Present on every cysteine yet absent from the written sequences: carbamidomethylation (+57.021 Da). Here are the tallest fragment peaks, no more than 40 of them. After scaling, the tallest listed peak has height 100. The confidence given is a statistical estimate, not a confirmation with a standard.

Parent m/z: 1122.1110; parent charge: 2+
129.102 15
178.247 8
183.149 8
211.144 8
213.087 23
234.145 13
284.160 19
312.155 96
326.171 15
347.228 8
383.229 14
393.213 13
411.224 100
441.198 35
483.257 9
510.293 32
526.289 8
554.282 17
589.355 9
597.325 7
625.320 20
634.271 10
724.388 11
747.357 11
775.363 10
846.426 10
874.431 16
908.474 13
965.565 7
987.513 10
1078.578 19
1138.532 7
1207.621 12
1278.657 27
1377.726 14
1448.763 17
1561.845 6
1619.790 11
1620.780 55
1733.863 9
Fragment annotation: 234.145 -> y2, 347.228 -> y3, 589.355 -> y5, 908.474 -> y8, 1078.578 -> y10, 1207.621 -> y11, 1278.657 -> y12, 1377.726 -> y13, 1448.763 -> y14, 1561.845 -> y15, 965.565 -> b9, 129.102 -> y1-H2O, 510.293 -> b10-NH3^2, 326.171 -> PLD internal, 441.198 -> PLDD internal, 554.282 -> PLDDI internal, 625.320 -> PLDDIA internal
Candidate sequences:
1. KLPLDDIAVAEGLGFDELLSK [99%]
Modified residues: none | Molecular formula: C102H167N23O33 | Calculated mass: 2242.2097 Da | Backbone bonds with an ion: 10 of 20 | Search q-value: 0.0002 | Neutral mass: 2242.207 Da | Stretches of unproven order: K1-D6, G12-L13, G14-D16, E17-L18, S20-K21

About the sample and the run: The sample comes from Prevotella intermedia ATCC 25611 = DSM 20706. Experimental condition: strain: ATCC 25611. Digestion of the proteins employed trypsin. Instrument used: Orbitrap Fusion Lumos. Fragmentation used: HCD.